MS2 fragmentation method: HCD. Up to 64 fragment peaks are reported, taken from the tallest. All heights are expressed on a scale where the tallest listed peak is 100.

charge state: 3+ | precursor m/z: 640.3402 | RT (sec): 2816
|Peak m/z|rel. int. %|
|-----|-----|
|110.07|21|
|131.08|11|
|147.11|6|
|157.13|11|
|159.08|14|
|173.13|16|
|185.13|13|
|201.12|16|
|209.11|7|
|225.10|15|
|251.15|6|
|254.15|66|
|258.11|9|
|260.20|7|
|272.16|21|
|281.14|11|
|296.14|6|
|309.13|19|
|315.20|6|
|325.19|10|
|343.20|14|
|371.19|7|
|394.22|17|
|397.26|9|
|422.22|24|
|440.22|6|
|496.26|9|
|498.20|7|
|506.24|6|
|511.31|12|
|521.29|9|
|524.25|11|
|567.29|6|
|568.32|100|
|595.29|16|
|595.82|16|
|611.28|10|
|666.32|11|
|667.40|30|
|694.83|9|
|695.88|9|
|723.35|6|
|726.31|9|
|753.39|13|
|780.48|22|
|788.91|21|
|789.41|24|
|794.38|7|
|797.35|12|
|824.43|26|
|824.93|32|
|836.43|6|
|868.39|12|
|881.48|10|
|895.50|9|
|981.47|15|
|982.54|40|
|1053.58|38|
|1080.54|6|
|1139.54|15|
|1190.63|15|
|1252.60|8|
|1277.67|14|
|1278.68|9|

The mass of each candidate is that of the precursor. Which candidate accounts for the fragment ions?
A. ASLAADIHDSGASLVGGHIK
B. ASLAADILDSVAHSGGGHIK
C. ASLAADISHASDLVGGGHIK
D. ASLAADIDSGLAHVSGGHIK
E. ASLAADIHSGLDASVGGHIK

Answer: C, ASLAADISHASDLVGGGHIK. b and y ion matches: 13 for A, 13 for B, 21 for C, 12 for D and 13 for E.

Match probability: 99%
Peak annotations: 110.07 [imm(H)], 131.08 [a2], 147.11 [y1], 157.13 [internal LA-CO], 159.08 [b2], 173.13 [internal SL-CO], 185.13 [internal LA], 201.12 [internal SL], 209.11 [internal HA], 225.10 [internal SH], 251.15 [internal HI], 254.15 [b3-H2O], 258.11 [internal AAD], 260.20 [y2], 272.16 [b3], 296.14 [internal SHA], 309.13 [internal GGGH], 315.20 [a4], 325.19 [b4-H2O], 343.20 [b4], 371.19 [internal LAAD], 397.26 [y3], 511.31 [y5], 568.32 [y6], 595.82 [y12++], 667.40 [y7], 695.88 [y14++], 753.39 [y15++], 780.48 [y8], 788.91 [y16++], 789.41 [y16++ isotope], 824.43 [y17++], 824.93 [y17++ isotope], 895.50 [y9], 982.54 [y10], 1053.58 [y11], 1139.54 [b12], 1190.63 [y12], 1277.67 [y13]